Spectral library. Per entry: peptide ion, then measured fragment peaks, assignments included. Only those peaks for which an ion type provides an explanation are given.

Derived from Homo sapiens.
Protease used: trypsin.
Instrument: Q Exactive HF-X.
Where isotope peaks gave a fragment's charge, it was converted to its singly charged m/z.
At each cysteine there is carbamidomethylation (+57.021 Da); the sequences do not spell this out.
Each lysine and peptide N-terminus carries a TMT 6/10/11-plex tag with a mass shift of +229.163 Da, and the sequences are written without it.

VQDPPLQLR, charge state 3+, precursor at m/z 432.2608
• 101.071;108 imm(Q)
• 112.087;91 imm(R-NH3)
• 158.093;229 y1-NH3
• 175.119;854 y1
• 230.171;899 cleaved tag
• 271.177;101 y2-NH3
• 288.204;172 y2
• 301.244;194 a1
• 329.239;428 b1
• 339.204;191 int(PLQ)
• 399.236;136 y3-NH3
• 416.262;189 y3
• 457.298;357 b2
• 529.342;369 y4
• 572.326;999 b3
• 609.372;63 y5-NH3
• 626.400;906 y5
• 669.378;58 b4
• 723.453;175 y6
P(correct): 99%

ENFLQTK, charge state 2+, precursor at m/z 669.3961
• 101.071;49 imm(Q)
• 102.055;68 imm(E)
• 120.081;274 imm(F)
• 230.171;999 cleaved tag
• 331.218;57 a1
• 359.214;92 b1
• 376.277;213 y1
• 473.257;85 b2
• 477.325;97 y2
• 592.331;96 a3
• 605.384;83 y3
• 620.326;98 b3
• 718.468;57 y4
• 733.411;74 b4
• 861.470;60 b5
• 1337.791;396 p
P(correct): 99%

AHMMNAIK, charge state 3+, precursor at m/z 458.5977
• 104.053;383 imm(M)
• 110.071;334 imm(H)
• 219.637;143 b2 2+
• 230.171;999 cleaved tag
• 273.213;62 a1
• 301.208;232 b1
• 376.277;566 y1
• 410.272;123 a2
• 438.267;797 b2
• 489.361;190 y2
• 560.398;107 y3
• 569.308;119 b3
• 674.441;74 y4
• 700.348;53 b4
• 814.392;108 b5
P(correct): 99%